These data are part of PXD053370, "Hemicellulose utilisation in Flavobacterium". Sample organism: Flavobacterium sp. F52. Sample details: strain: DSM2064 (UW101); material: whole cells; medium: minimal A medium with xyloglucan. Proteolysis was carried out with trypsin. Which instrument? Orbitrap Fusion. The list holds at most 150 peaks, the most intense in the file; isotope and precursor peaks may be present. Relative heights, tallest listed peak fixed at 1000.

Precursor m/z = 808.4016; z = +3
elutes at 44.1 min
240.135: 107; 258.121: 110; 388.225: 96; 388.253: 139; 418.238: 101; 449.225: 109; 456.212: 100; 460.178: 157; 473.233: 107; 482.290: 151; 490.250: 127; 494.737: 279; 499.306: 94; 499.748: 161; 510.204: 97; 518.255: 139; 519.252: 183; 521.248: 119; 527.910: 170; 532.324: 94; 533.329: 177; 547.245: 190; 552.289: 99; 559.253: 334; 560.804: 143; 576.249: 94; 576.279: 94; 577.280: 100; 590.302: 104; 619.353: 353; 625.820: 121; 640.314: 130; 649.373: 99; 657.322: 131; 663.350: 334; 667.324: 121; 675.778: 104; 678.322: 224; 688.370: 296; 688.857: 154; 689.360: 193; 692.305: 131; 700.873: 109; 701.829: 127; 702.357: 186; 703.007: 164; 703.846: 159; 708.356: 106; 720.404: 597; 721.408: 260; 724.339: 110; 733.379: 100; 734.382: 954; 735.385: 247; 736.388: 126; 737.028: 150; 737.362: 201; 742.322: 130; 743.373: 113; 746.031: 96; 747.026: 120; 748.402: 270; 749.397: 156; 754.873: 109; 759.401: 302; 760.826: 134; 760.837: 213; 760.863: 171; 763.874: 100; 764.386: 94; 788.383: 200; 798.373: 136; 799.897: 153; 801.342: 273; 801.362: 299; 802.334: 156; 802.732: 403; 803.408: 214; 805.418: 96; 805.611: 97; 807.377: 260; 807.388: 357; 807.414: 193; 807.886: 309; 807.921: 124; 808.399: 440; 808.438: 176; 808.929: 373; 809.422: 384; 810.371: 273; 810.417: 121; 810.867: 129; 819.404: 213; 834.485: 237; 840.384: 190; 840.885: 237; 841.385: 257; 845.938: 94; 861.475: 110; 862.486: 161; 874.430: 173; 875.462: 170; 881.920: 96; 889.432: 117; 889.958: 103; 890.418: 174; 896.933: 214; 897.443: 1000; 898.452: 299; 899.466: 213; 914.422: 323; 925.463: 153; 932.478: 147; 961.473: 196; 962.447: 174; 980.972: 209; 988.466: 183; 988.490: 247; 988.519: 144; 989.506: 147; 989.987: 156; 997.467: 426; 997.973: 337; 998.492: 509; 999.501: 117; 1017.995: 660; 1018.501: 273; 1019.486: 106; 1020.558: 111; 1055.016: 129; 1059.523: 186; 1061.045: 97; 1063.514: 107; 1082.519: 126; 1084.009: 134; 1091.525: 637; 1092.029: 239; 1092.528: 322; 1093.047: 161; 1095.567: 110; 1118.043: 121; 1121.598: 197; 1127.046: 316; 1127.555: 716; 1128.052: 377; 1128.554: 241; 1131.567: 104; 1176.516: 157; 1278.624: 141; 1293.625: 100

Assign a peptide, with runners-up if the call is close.
1) AVAFGEALKDEFFTYAM[Oxidation]QLQK (0.99)

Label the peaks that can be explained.
388.253 -> y3, 663.350 -> y5, 734.382 -> y6, 897.443 -> y7, 449.225 -> y7^2+, 998.492 -> y8, 499.748 -> y8^2+, 889.432 -> y14^2+, 1017.995 -> y17^2+, 1091.525 -> y18^2+, 1127.046 -> y19^2+, 759.401 -> b8, 1131.567 -> b11, 1278.624 -> b12, 763.874 -> b14^2+, 1127.555 -> y9-H2O, 980.972 -> y16-NH3^2+, 1059.523 -> y18-CH4SO^2+, 1082.519 -> y18-H2O^2+, 1118.043 -> y19-H2O^2+, 754.873 -> b14-H2O^2+, 802.732 -> precursor-NH3^3+, 808.399 -> precursor^3+, 559.253 -> FFTY internal, 735.385 -> y6 M+1, 736.388 -> y6 M+2, 898.452 -> y7 M+1, 999.501 -> y8 M+1, 1018.501 -> y17^2+ M+1, 1092.029 -> y18^2+ M+1, 1092.528 -> y18^2+ M+2, 1128.554 -> y9-H2O M+1

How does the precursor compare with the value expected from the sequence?
Compared with the calculated m/z (808.4032), the error amounts to -2.0 ppm.